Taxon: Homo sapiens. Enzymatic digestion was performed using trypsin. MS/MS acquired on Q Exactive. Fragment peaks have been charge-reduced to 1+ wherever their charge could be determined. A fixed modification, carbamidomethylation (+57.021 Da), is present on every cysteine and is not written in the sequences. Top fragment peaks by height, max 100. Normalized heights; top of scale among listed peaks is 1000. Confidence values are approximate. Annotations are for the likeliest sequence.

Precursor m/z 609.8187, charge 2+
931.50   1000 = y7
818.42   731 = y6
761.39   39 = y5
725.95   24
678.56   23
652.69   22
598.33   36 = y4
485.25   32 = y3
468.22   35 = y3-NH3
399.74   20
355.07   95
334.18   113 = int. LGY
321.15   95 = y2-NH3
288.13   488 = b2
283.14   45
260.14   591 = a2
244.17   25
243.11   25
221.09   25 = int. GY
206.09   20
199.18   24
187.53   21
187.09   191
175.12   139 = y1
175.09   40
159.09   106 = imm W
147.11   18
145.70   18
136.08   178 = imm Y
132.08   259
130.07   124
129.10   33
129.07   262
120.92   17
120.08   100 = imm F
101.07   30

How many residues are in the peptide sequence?
Length: 9 residues.

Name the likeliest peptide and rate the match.
TWLGYLFYR
Confidence: almost certain

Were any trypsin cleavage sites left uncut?
No missed sites.

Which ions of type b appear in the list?
b2.

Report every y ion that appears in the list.
y1, y3, y4, y5, y6 and y7.